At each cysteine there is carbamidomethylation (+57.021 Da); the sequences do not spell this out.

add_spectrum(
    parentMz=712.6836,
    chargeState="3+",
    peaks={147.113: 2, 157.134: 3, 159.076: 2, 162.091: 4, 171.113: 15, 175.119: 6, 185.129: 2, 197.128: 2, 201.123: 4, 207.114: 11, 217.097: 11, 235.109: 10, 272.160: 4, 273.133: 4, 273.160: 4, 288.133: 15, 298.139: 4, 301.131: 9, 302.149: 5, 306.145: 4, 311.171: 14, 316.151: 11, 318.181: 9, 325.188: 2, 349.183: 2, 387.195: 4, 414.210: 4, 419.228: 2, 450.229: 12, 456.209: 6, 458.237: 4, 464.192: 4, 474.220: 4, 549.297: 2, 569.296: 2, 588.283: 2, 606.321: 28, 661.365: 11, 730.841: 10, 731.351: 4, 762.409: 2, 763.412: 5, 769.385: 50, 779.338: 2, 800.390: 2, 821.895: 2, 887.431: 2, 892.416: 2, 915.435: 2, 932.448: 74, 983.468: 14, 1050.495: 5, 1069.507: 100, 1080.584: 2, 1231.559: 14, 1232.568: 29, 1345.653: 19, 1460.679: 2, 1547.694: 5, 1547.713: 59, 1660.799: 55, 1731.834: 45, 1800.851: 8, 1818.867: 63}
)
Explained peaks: {"y1 +R": 175.12, "y3 +SS": 349.18, "y4 +T": 450.23, "y5 +V": 549.30, "y6 +G": 606.32, "y7 +Y": 769.39, "y8 +Y": 932.45, "y9 +H": 1069.51, "y10 +Y": 1232.57, "y11 +L": 1345.65, "y12 +D": 1460.68, "y12++": 730.84, "y13 +S": 1547.71, "y14 +L": 1660.80, "y15 +A": 1731.83, "y16 +S": 1818.87, "y17++ +F": 983.47, "b2 +GL": 171.11, "b3 +F": 318.18, "y14-H2O++": 821.90, "y16-H2O": 1800.85, "b5-H2O": 458.24, "int. AL-CO": 157.13, "int. SA": 159.08, "int. AL": 185.13, "int. LS": 201.12, "int. FS-CO": 207.11, "int. FS-H2O": 217.10, "int. FS": 235.11, "int. SAL": 272.16, "int. YH-CO": 273.13, "int. FSA-H2O": 288.13, "int. LSD-H2O": 298.14, "int. YH": 301.13, "int. FSA": 306.15, "int. LSD": 316.15, "int. LYH": 414.21, "int. LFSA": 419.23, "int. YHY": 464.19}
Match: GLFSALSDLYHYYGVTSSR
Confidence: 99%
Not ruled out: nothing close
Calculated monoisotopic mass: 2135.0324 Da
Mass error: -1.6 ppm
Matched intensity: 87%
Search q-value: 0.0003
Order taken from the database: G1-L2

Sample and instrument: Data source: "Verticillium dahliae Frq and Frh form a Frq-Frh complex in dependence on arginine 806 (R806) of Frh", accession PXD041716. Sample species: Verticillium dahliae JR2. Proteins were cut into peptides with trypsin. Instrument = Q Exactive HF. Fragments with a clear isotope pattern were recalculated as singly charged ions.